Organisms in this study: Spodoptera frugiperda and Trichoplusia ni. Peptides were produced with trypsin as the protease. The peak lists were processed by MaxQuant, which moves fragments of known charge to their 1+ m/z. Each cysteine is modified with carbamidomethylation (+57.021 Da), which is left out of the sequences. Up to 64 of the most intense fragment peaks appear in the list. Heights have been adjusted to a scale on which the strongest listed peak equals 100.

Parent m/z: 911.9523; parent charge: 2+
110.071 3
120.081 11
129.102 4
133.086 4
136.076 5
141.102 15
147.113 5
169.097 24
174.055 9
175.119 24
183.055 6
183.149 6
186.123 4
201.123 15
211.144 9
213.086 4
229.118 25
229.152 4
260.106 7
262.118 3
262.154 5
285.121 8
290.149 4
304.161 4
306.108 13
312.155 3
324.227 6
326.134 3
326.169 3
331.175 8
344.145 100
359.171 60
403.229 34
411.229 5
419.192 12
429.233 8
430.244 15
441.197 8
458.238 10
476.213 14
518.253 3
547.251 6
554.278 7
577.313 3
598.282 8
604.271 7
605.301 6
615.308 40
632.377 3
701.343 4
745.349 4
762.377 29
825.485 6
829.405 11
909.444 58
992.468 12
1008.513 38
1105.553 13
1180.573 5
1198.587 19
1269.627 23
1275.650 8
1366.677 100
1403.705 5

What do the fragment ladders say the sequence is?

Converting the precursor at m/z 911.9523 (2+) to neutral mass gives 1821.890 Da.

Reading the y ions from the C-terminus, with water plus a proton (19.018) as the start:
y1 175.119: +156.101 = R
y2 304.161: +129.042 = E
y3 403.229: +99.068 = V
y4 518.253: +115.024 = D
y5 615.308: +97.055 = P
y6 762.377: +147.069 = F
y7 909.444: +147.067 = F
y8 1008.513: +99.069 = V
y9 1198.587: +190.074 = W(+3.99)
y10 1269.627: +71.040 = A
y11 1366.677: +97.050 = P
Step from the last y ion to MH+: 456.22 = a stretch of undetermined residues

From a start of one proton (1.007), the b ions read from the N-terminal end:
b2 229.118: +228.111 = possibly D + L/I, or E + V, or M + P
b3 344.145: +115.027 = D
b5 554.278: +210.133 = possibly L/I + P

Across the two ladders, b 344.145 to the complement of y 1366.677: 113.08 = L/I

The steps fix <228.111>DLPAW[Trp->Kynurenin]VFFPDVER, where a mass stands for residues that they leave open. L = Leu or Ile.

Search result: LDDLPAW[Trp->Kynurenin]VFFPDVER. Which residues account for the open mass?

The gap of 228.111 is LD, calculated 228.111.
Calculated mass 1821.894 Da; observed 1821.890 Da.

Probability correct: 90%
Peak identities: 1366.68 y11, 344.15 b3, 359.17 internal-PAW[Trp->Kynurenin], 909.44 y7, 615.31 y5, 1008.51 y8, 403.23 y3, 762.38 y6, 229.12 b2, 169.10 internal-PA, 175.12 y1, 1269.63 y10, 1198.59 y9, 141.10 internal-PA-CO, 201.12 a2, 120.08 imm. F, 458.24 internal-PAW[Trp->Kynurenin]V, 211.14 internal-LP, 598.28 y5-NH3, 441.20 internal-DDLP, 554.28 b5, 183.15 internal-LP-CO, 1180.57 y9-H2O, 262.15 internal-W[Trp->Kynurenin]V-CO, 304.16 y2, 213.09 internal-PD, 745.35 y6-NH3, 290.15 internal-W[Trp->Kynurenin]V, 262.12 internal-AW[Trp->Kynurenin], 518.25 y4, 312.16 internal-PDV, 326.13 b3-H2O, 326.17 internal-DLP